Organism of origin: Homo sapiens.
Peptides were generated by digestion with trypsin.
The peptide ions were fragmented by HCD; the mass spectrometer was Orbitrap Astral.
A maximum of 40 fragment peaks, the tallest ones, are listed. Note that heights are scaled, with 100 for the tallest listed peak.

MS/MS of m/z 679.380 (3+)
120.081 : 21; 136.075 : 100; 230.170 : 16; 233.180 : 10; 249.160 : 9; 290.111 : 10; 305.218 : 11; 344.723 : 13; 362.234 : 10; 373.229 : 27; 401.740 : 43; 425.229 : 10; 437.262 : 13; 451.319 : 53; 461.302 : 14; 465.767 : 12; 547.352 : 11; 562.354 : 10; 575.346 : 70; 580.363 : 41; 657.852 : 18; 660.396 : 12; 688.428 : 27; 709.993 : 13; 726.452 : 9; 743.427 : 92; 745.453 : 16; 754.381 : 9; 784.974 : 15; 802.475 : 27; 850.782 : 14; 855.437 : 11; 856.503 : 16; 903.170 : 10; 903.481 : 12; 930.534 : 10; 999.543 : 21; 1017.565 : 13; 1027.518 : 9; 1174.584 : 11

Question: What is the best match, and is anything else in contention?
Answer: [TMTpro]-GVNIGGAGSYIYEK[TMTpro]
Confidence: 0.99
Alternative assignments: none

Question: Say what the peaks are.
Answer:
- y(1), 451.319
- y(2), 580.363
- y(3), 743.427
- y(4), 856.503
- b(1), 362.234
- b(2), 461.302
- b(3), 575.346
- b(4), 688.428
- b(5), 745.453
- b(6), 802.475
- b(8), 930.534
- b(9), 1017.565
- y(2)-H2O, 562.354
- b(9)-H2O, 999.543
- a(3), 547.352
- imm. Y, 136.075